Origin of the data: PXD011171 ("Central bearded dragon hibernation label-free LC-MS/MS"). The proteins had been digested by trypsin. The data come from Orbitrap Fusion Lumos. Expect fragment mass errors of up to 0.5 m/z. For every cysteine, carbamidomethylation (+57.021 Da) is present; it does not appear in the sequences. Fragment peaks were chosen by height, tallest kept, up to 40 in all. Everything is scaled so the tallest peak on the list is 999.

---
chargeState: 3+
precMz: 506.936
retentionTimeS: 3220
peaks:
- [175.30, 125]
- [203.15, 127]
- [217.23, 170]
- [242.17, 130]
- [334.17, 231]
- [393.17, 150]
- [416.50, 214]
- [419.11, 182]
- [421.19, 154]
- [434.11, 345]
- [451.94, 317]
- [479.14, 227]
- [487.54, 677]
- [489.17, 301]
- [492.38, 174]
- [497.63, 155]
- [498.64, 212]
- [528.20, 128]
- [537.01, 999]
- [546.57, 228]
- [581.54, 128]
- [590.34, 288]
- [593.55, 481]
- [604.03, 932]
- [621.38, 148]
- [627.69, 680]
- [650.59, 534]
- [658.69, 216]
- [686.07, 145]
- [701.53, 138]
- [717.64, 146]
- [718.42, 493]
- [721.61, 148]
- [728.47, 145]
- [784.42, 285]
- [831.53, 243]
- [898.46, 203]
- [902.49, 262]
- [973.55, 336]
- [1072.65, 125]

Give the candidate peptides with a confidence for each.
SDMIVAAIQAEKSR, almost certain

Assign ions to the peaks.
590.34 = y(5); 718.42 = y(6); 831.53 = y(7); 416.50 = y(7)^2; 902.49 = y(8); 451.94 = y(8)^2; 973.55 = y(9); 487.54 = y(9)^2; 1072.65 = y(10); 537.01 = y(10)^2; 593.55 = y(11)^2; 203.15 = b(2); 334.17 = b(3)